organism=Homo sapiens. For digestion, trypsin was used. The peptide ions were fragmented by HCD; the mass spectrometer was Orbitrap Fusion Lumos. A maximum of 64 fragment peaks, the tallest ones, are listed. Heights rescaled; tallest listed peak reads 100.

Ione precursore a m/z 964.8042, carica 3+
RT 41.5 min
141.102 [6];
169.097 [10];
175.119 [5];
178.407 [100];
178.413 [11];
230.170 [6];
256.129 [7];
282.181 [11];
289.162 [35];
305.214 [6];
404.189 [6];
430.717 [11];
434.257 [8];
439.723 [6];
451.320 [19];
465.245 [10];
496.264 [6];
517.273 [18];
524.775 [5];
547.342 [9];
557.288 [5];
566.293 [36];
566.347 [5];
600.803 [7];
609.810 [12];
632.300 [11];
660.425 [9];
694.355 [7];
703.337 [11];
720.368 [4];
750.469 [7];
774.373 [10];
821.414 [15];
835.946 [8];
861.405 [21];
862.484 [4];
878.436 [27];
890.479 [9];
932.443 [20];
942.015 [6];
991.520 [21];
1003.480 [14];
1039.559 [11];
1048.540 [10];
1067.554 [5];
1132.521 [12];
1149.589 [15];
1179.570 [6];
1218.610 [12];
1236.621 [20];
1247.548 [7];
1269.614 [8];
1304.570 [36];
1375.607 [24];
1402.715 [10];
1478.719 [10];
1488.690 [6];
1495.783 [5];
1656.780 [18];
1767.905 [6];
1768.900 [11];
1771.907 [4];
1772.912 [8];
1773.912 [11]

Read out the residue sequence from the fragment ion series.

Neutral precursor mass: 2891.391 Da, from m/z 964.8042 at charge 3+.

With water plus a proton (19.018) as the starting point, the y ladder from the C-terminus reads:
y1 175.119: +156.101 = R
y2 289.162: +114.043 = N
y3 404.189: +115.027 = D
y4 517.273: +113.084 = L/I
y5 632.300: +115.027 = D
y6 703.337: +71.037 = A
y7 774.373: +71.036 = A
y8 861.405: +87.032 = S
y9 932.443: +71.038 = A
y10 1003.480: +71.037 = A
y11 1132.521: +129.041 = E
y12 1247.548: +115.027 = D
y13 1304.570: +57.022 = G
y14 1375.607: +71.037 = A
y15 1488.690: +113.083 = L/I
y17 1656.780: +168.090 = a gap, perhaps A + P
Step from the last y ion to MH+: 1235.62 = an unresolved gap

Here is the b series, read from the N-terminus and starting from a proton (1.007):
b1 465.245: +464.238 = C(+57.02) with the terminal +304.21
b2 566.293: +101.048 = T
b4 720.368: +154.075 = a gap, perhaps G + P
b5 821.414: +101.046 = T
b6 878.436: +57.022 = G
b7 991.520: +113.084 = L/I
b8 1048.540: +57.020 = G
b9 1149.589: +101.049 = T
b10 1236.621: +87.032 = S

Putting the steps together: [TMTpro]-C[Carbamidomethyl]T<gap 154.075>TGLGTS<gap 168.090>LAGDEAASAADLDNR. This is not a full sequence. Any L could be I.

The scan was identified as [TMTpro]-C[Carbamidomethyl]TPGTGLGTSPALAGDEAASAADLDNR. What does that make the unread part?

154.075 Da is PG, whose residues add up to 154.074.
168.090 Da is PA, whose residues add up to 168.090.
Its calculated mass is 2891.389 Da, and the precursor gives 2891.391.

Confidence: 0.99
Ions assigned: {"int PA-CO": 141.102, "int PA": 169.097, "y1": 175.119, "int TPG": 256.129, "int PAL": 282.181, "y2": 289.162, "whole tag": 305.214, "y3": 404.189, "b1": 465.245, "y4": 517.273, "b2": 566.293, "y5": 632.300, "y6": 703.337, "b4": 720.368, "y7": 774.373, "b5": 821.414, "y8": 861.405, "b6": 878.436, "y9": 932.443, "b7": 991.520, "y10": 1003.480, "b8": 1048.540, "y11": 1132.521, "b9": 1149.589, "b10-H2O": 1218.610, "b10": 1236.621, "y12": 1247.548, "y13": 1304.570, "y14": 1375.607, "y15": 1488.690, "y17": 1656.780}